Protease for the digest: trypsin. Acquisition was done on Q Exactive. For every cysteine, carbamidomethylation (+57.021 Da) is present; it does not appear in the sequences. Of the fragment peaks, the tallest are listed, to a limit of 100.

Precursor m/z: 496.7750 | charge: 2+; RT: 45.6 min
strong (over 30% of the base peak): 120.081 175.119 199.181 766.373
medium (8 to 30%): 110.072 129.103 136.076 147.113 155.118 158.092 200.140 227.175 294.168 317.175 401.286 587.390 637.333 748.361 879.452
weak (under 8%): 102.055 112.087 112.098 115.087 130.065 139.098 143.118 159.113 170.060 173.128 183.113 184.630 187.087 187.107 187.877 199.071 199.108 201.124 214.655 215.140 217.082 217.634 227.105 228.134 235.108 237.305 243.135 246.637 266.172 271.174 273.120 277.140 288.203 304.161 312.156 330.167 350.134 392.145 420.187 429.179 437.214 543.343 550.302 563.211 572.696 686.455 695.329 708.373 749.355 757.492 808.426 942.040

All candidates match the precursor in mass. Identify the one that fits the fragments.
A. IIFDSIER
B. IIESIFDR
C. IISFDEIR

Choose B, IIESIFDR. Totals of matched b and y ions: 5 for A, 7 for B and 5 for C.

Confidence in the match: very high
Annotated peaks: immonium E (102.055), immonium R-NH3 (112.087), immonium F (120.081), y1-NH3 (158.092), internal-SI-CO (173.128), y1 (175.119), internal-SI-H2O (183.113), internal-ES-H2O (199.071), a2 (199.181), internal-SI (201.124), internal-IE-CO (215.140), internal-ES (217.082), b2 (227.175), internal-IE (243.135), y2-NH3 (273.120), internal-IES-H2O (312.156), internal-IES (330.167), y3-NH3 (420.187), y3 (437.214), y4 (550.302), y5 (637.333), y6-H2O (748.361), y6 (766.373), y7 (879.452)